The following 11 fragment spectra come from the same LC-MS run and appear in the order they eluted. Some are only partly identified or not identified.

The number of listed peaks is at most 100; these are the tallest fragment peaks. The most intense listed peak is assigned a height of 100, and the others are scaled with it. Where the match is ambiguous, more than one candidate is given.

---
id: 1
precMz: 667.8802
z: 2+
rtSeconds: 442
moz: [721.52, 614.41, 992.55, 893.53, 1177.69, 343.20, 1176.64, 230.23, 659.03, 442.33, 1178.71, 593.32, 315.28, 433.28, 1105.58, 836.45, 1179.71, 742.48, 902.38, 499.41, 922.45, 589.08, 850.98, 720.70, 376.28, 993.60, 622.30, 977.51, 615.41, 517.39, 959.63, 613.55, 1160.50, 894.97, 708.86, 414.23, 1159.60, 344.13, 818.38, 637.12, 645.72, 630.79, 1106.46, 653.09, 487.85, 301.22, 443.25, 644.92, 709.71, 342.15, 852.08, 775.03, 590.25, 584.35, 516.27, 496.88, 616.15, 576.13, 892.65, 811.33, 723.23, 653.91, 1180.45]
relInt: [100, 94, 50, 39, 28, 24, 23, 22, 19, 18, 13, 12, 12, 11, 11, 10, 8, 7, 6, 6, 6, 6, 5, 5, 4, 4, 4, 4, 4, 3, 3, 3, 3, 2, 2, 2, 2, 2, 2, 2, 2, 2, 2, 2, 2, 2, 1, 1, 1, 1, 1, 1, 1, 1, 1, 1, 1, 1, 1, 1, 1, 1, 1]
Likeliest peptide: (tmt)-IVGDGAC(cam)GK(tmt)
Match confidence: confident, 99%
Could also be: none close
Specificity: one end was not made by the enzyme
Peak identities:
a1 315.28
b1 343.20
y1 376.28
a2 414.23
y2 433.28
b2 442.33
b2 isotope 443.25
b3 499.41
y3 593.32
b4 614.41
b4 isotope 615.41
precursor-H2O^2+ 659.03
y5 721.52
b6 742.48
y6 836.45
y7 893.53
b7 902.38
b8 959.63
y8 992.55
y8 isotope 993.60

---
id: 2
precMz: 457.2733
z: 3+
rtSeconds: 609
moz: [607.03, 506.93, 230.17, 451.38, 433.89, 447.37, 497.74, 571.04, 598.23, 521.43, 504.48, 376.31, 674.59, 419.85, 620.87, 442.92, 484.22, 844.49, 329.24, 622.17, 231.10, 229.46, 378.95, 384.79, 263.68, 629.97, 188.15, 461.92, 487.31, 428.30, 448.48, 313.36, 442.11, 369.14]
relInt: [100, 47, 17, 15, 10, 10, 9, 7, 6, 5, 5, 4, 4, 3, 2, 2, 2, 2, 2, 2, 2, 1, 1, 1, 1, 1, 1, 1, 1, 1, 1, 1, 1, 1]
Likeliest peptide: (tmt)-VVSSIEQK(tmt) + a sodium ion in place of a proton (+21.982 Da) (site open)
Match confidence: possible, 40%
Could also be: none close
Peak identities:
y1 376.31
b6^2+ 433.89
precursor-H2O^3+ 451.38
b7^2+ 497.74
y2 504.48
y7^2+ 521.43

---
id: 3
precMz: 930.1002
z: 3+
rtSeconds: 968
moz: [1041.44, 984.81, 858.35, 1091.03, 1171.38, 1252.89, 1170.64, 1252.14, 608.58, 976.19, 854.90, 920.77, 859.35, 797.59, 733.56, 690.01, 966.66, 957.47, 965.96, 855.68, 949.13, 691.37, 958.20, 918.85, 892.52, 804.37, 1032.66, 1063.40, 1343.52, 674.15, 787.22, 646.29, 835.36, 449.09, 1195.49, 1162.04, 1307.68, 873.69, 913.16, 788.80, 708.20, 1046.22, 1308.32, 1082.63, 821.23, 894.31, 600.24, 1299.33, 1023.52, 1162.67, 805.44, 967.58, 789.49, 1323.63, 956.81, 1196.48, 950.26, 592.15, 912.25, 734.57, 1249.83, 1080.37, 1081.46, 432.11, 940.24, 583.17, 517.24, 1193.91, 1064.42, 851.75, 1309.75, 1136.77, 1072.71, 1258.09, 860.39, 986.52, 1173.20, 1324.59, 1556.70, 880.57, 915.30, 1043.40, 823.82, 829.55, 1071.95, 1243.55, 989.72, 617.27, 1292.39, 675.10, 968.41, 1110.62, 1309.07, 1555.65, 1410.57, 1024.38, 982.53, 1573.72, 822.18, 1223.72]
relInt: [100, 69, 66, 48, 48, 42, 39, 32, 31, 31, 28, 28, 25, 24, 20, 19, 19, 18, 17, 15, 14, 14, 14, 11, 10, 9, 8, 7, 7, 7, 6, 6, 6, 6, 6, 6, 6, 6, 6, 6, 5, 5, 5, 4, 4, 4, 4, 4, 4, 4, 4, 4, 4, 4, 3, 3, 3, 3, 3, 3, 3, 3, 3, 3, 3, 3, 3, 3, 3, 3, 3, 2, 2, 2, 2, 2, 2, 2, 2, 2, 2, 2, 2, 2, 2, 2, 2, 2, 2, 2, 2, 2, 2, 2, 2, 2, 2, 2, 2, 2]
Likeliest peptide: NGNYC(cam)VLQMDQSYK(tmt)PDENEVR
Match confidence: confident, 99%
Could also be: none close
Taxon: Homo sapiens
Peak identities:
b4-NH3 432.11
b4 449.09
y4 517.24
b5-NH3 592.15
y8^2+ 608.58
y5 646.29
y9^2+ 690.01
b6-NH3 691.37
b6 708.20
y10^2+ 733.56
y11^2+ 797.59
b7-NH3 804.37
b7-NH3 isotope 805.44
b7 821.23
b7 isotope 822.18
y12^2+ 854.90
y7 858.35
y7 isotope 859.35
y20^3+ 892.52
y13^2+ 920.77
b14^2+ 965.96
y14^2+ 984.81
y15^2+ 1041.44
b16^2+ 1071.95
b9 1080.37
y16^2+ 1091.03
y17^2+ 1170.64
b10 1195.49
b10 isotope 1196.48
y18^2+ 1252.14
b19^2+ 1258.09
b20^2+ 1307.68
b11 1323.63
b11 isotope 1324.59
b12 1410.57
b13 1573.72

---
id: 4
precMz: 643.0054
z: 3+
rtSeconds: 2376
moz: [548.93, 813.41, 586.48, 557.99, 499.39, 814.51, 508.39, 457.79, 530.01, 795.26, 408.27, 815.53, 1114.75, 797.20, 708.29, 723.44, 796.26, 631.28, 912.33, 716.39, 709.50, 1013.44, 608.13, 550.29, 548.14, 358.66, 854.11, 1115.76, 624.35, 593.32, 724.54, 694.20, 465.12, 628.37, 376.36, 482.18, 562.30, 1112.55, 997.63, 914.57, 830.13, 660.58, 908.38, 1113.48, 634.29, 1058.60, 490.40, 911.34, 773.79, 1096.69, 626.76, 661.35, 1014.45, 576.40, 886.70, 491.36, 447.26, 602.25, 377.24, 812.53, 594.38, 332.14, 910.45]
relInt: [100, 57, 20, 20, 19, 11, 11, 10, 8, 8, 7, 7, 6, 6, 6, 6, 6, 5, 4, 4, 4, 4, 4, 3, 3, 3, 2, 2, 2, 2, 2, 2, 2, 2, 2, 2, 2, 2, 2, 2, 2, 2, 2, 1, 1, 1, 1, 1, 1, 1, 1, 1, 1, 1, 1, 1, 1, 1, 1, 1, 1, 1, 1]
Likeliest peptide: (tmt)-TVTNAVVTVPAYFNDS
Match confidence: probable, 90%
Could also be: none close
Taxon: Homo sapiens
Specificity: one end was not made by the enzyme
Peak identities:
b7^2+ 457.79
y4-NH3 465.12
b8-H2O^2+ 499.39
b8^2+ 508.39
b9-H2O^2+ 548.93
b9^2+ 557.99
b12^2+ 723.44
y7-H2O 795.26
b13^2+ 797.20
y7 813.41
y7 isotope 814.51
b14^2+ 854.11
y8 912.33
y9 1013.44
y9 isotope 1014.45
b9 1114.75
b9 isotope 1115.76

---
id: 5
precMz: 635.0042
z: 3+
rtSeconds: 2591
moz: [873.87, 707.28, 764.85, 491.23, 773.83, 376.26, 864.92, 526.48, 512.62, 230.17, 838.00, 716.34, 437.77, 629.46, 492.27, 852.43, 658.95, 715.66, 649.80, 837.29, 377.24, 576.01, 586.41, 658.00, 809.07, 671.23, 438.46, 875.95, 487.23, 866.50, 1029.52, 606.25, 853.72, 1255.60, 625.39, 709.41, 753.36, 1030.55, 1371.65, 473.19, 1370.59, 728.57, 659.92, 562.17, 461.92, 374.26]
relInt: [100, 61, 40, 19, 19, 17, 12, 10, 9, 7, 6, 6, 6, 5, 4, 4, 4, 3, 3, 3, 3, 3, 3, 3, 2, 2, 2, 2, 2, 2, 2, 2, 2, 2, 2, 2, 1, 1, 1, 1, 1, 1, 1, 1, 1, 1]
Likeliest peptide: (tmt)-GSIVWQEVFDDK(tmt) with a sodium ion in place of a proton (+21.982 Da) (unlocalised)
Match confidence: possible, 40%
Could also be: none close
Peak identities:
y1 376.26
y2 491.23
y2 isotope 492.27
b7^2+ 526.48
b8^2+ 576.01
b4 586.41
b10^2+ 707.28
b11^2+ 764.85
y11^2+ 809.07
y5 852.43

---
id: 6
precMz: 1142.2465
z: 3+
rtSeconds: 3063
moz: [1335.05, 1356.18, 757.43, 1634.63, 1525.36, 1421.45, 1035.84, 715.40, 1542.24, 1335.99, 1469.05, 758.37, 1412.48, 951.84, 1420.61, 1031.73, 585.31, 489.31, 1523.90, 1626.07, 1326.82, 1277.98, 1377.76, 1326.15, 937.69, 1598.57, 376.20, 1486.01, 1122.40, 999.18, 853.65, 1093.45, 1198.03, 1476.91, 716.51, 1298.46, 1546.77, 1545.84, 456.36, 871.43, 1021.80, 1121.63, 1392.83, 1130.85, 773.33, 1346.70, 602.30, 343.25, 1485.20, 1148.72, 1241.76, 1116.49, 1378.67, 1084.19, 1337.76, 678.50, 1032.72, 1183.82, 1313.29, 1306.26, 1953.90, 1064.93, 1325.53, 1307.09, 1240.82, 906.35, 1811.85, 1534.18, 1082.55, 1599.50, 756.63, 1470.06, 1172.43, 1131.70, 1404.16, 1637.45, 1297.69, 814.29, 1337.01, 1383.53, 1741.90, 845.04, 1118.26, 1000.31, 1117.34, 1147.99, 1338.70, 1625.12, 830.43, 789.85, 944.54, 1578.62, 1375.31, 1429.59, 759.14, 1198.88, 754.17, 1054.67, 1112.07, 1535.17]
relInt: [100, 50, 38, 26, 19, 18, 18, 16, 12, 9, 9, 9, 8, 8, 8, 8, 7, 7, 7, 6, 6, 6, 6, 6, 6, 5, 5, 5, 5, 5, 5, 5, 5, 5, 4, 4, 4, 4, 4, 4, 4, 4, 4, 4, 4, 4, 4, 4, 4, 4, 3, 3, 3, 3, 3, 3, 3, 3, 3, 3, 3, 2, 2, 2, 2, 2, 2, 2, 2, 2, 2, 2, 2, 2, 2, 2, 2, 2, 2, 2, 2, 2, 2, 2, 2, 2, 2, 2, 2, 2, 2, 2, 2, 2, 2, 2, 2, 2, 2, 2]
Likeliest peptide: not identified

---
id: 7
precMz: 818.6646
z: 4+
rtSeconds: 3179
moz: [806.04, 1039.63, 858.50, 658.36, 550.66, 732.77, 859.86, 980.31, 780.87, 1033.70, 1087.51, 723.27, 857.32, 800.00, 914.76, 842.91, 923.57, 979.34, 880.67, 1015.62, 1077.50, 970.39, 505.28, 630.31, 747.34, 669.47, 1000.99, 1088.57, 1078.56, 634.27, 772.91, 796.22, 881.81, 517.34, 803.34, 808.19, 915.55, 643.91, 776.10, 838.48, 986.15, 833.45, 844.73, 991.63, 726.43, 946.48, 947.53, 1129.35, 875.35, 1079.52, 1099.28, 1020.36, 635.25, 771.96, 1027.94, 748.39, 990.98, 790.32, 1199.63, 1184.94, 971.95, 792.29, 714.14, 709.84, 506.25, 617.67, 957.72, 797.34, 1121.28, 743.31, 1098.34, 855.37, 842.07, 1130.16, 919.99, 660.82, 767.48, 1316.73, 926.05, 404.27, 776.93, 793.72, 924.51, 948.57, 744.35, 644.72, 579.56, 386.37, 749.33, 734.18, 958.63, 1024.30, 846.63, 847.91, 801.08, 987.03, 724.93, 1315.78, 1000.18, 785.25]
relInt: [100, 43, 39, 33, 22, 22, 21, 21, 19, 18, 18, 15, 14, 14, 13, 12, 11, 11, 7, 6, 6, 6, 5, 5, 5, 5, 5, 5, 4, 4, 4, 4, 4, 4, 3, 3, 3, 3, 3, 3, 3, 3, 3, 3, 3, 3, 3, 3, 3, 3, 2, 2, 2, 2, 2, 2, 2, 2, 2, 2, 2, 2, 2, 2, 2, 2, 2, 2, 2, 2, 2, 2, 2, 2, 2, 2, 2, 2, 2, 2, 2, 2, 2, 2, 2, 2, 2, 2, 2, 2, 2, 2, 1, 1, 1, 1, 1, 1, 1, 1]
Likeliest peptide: (tmt)-SSILLDVK(tmt)PWDDETDMAQLEAC(cam)VR plus a sodium ion in place of a proton (+21.982 Da), site not determined
Match confidence: probable, 90%
Could also be: none close
Taxon: Homo sapiens
Peak identities:
y4 505.28
y4 isotope 506.25
b3 517.34
b4 630.31
y5 634.27
y5 isotope 635.25
y11^2+ or b8^2+ 658.36
y12^2+ 723.27
y6 747.34
y6 isotope 748.39
y7-H2O or b11^2+ 857.32
b6 858.50
y7 875.35
b12^2+ 914.76
y8 946.48
y16^2+ or b13^2+ 979.34
y9 1077.50
y9 isotope 1078.56

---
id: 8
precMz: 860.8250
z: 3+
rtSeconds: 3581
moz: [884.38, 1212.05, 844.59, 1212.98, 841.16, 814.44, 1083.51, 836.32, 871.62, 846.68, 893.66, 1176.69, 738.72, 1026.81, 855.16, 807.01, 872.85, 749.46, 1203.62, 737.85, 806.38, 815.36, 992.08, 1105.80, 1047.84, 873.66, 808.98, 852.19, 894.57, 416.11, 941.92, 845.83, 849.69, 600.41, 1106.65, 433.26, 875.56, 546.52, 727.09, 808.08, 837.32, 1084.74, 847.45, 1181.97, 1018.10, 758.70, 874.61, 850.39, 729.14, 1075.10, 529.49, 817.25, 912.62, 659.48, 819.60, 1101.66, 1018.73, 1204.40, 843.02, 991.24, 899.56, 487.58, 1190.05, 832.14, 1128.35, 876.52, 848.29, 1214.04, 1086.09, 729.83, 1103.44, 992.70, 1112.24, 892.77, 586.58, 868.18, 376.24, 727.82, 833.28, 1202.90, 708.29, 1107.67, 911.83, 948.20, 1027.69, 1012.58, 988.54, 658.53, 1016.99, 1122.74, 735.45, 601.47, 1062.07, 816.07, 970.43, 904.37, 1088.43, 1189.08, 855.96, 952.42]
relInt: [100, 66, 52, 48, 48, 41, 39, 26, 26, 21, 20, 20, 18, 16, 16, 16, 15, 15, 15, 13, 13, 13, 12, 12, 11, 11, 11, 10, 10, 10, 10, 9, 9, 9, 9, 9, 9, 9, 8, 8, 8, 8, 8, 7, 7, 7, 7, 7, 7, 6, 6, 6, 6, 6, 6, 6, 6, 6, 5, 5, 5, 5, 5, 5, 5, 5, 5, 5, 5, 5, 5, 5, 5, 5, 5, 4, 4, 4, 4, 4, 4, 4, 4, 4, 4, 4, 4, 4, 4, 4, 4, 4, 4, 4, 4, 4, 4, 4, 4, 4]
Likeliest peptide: (tmt)-WLAVDYENVRPDIVLLGK(tmt) with a sodium ion in place of a proton (+21.982 Da); the site is not settled
Match confidence: probable, 90%
Could also be: none close
Taxon: Homo sapiens
Peak identities:
y1 376.24
b1 416.11
y2 433.26
y3 546.52
b3 600.41
b3 isotope 601.47
y4 659.48
y11^2+ 737.85
b10^2+ 738.72
b5 814.44
b5 isotope 815.36
y6 871.62
y13^2+ 884.38
y14^2+ 941.92
y16^2+ 1026.81
y17^2+ 1083.51
y8 1105.80
b8-NH3 1203.62

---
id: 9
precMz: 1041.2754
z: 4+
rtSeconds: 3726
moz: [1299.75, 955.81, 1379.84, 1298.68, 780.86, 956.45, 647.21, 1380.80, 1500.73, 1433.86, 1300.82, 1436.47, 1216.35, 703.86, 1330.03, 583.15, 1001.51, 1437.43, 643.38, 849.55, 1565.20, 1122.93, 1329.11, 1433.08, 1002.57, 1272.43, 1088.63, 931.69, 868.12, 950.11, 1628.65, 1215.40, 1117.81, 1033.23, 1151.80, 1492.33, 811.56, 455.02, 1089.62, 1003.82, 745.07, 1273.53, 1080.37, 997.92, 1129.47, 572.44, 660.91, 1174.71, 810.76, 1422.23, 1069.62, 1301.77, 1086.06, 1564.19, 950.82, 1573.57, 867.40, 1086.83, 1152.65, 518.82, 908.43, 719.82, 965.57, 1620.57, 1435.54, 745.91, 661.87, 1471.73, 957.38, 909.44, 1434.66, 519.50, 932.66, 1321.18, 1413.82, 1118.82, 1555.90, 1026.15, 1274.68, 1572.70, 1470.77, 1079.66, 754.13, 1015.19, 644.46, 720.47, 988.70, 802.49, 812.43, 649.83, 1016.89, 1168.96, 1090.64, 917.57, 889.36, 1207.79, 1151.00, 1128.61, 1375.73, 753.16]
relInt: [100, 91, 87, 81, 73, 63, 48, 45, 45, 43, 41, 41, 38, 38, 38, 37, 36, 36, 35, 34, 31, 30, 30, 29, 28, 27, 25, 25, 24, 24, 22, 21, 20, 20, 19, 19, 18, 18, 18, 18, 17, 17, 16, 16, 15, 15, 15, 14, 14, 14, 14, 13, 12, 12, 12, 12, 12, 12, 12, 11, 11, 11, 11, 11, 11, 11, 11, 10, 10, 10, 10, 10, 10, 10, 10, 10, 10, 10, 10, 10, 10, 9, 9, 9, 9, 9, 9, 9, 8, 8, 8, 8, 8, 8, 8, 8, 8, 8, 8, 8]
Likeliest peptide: unknown

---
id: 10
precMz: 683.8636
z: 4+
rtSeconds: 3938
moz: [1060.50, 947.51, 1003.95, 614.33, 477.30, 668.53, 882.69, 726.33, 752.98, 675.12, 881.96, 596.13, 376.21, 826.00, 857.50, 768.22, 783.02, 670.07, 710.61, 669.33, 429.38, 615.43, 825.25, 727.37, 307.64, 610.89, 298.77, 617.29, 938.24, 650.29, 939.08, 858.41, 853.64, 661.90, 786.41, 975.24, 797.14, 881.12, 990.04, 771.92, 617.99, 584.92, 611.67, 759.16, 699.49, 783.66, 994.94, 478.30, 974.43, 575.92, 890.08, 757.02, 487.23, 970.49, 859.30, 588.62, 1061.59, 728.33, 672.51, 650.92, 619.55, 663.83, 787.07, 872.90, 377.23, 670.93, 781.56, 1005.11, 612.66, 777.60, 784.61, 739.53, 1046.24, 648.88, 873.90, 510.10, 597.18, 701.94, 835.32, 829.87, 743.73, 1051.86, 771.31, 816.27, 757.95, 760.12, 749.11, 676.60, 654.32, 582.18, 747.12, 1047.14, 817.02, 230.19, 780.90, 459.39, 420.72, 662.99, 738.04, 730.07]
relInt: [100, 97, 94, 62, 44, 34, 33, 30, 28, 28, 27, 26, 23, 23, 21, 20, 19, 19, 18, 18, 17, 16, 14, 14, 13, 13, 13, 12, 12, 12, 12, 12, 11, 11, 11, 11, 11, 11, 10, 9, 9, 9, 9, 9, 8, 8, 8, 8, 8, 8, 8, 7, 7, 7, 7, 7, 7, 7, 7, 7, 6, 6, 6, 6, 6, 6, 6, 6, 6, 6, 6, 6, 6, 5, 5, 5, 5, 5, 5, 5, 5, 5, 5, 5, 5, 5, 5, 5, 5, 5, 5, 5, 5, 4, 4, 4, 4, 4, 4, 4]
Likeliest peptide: no confident match

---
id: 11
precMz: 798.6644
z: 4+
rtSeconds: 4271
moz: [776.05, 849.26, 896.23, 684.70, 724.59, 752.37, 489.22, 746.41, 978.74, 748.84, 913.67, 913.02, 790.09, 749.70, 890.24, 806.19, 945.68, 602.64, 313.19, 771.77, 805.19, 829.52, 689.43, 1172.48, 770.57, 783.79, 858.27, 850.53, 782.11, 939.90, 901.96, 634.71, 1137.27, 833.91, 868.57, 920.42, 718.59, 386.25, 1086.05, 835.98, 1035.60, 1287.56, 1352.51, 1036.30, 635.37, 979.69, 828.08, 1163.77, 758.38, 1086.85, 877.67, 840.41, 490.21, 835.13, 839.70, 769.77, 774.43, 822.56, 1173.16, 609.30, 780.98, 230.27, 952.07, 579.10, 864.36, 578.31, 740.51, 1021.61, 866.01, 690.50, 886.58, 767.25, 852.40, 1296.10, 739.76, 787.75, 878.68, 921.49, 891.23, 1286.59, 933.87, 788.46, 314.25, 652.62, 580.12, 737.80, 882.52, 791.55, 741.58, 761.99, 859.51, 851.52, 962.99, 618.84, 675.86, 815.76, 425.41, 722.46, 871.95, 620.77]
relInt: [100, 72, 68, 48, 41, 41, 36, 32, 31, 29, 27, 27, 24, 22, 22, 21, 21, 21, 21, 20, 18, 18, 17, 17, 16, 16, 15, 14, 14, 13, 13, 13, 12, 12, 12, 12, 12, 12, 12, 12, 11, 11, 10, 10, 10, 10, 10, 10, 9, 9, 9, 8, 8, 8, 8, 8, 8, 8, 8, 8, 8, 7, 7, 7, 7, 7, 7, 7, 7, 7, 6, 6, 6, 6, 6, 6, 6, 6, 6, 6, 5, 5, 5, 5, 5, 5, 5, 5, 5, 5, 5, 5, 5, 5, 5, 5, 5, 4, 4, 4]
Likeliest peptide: no confident match

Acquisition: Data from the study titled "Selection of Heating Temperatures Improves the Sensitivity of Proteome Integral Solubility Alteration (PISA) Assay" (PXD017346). The biological material was derived from Homo sapiens. The study evaluates how the choice of heating temperatures affects the sensitivity of the proteome integral solubility alteration (PISA) thermal shift assay. Human cell line lysate was treated with a ligand (here 10 mM NAD) or control, heated at selected temperatures (52 and 54 °C), and the soluble fractions were compared by TMT-based quantitative proteomics. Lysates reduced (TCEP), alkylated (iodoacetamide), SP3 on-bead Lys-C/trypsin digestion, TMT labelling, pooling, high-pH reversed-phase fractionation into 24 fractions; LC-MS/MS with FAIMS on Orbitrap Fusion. Sample conditions: material: cell line lysate. Protease: trypsin. Spectra from Orbitrap Fusion, fragmentation method CID. Fragment tolerance: 0.5 m/z.